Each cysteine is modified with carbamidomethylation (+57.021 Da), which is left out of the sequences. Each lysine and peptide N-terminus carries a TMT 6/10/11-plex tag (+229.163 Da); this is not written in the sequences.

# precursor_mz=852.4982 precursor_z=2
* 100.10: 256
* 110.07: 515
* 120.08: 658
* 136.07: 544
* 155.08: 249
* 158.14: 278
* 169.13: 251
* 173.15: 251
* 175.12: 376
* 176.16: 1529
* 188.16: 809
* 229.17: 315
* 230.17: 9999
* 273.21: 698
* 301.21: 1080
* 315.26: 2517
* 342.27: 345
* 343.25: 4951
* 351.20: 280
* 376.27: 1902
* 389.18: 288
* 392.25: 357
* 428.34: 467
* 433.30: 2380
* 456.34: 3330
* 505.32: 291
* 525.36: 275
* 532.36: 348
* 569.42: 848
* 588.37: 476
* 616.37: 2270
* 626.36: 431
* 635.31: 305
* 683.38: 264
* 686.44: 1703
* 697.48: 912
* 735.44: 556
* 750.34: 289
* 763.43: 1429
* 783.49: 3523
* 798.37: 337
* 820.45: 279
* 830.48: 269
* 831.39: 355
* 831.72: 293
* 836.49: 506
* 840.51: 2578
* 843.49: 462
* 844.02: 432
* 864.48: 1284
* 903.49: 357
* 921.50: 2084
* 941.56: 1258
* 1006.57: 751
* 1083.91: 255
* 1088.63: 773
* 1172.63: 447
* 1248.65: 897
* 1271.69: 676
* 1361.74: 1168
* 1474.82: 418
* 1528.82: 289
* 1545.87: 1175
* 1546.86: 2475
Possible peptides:
1. ILCFTGPPGVGK: firm
Modified residues: only the fixed ones
Explained intensity: 73%
Bond coverage: 10 of 11
Protein: endopeptidase La (NEMVEDRAFT_v1g136650, A7SXE9)
Position in protein: 401-412
Neutral mass: 1702.982 Da
Order not shown by the fragments: P8-G9
Assignments: intact tag (230.17), b1 (343.25), y6 (783.49), b2 (456.34), y7 (840.51), a1 (315.26), y2 (433.30), b3 (616.37), b6 (921.50), y1 (376.27), y5 (686.44), b4 (763.43), b5 (864.48), y8 (941.56), y11 (1361.74), y10 (1248.65), y9 (1088.63), b10 (1271.69), imm F (120.08), a4 (735.44), a5 (836.49), a3 (588.37), a2 (428.34), precursor-H2O++ (843.49), b9 (1172.63), y6++ (392.25), b6-H2O (903.49), y3 (532.36), int(PPGV) (351.20), int(GP) (155.08)

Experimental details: organism=Nematostella vectensis. Sample details: material: decellularized mesoglea (extracellular matrix). The digest was prepared with trypsin. Run on Q Exactive.